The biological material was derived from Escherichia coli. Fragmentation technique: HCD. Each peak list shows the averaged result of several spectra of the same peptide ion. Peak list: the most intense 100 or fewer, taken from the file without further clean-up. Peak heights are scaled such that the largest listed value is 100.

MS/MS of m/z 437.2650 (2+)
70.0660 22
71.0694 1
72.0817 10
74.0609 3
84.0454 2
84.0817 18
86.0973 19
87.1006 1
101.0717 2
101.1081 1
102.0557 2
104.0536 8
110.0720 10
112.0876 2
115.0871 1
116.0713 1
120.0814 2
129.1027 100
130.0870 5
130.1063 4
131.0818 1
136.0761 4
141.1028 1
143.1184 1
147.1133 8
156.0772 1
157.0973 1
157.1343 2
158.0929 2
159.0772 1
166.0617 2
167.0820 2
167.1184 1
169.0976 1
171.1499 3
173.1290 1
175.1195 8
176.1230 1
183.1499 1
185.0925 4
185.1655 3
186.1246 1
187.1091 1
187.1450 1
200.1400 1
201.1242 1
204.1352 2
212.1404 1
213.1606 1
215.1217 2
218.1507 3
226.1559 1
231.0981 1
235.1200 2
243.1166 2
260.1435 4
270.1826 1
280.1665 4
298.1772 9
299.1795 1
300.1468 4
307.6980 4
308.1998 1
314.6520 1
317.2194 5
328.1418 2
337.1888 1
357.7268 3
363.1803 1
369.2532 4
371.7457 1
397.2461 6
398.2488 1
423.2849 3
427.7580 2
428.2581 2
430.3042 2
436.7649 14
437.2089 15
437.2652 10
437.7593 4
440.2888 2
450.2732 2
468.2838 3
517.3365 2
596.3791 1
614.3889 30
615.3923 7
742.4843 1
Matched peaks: Imm-P 70.0660, Imm-P isotope 71.0694, Imm-V 72.0817, Imm-K-NH3 84.0817, Imm-L/I 86.0973, Imm-L/I isotope 87.1006, Imm-K 101.1081, Imm-M 104.0536, y1-H2O 129.1027, y1-NH3 130.0870, y1-H2O isotope 130.1063, y1 147.1133, y2-H2O 200.1400, y2-NH3 201.1242, y2 218.1507, b2-NH3 243.1166, b2 260.1435, int PSI-H2O 280.1665, int PSI 298.1772, int PSI isotope 299.1795, y6++ 307.6980, y6++ isotope 308.1998, y3 317.2194, y7++ 371.7457, int PSIV 397.2461, int PSIV isotope 398.2488, y4 430.3042, parent++ 437.2652, parent++ isotope 437.7593, int PSIVA 468.2838, y5 517.3365, y6-H2O 596.3791, y6 614.3889, y6 isotope 615.3923, y7 742.4843
Proposed peptide: MKPSIVAK (prob. 99%)
Mods: none | Chemical formula: C39H72N10O10S | Intensity explained: 69% | Bonds covered: 7 of 7 | Source protein: Peptide chain release factor RF1 (prfA, P0A7I0) | Location: 1-8 | Order not fixed by the main ion series: none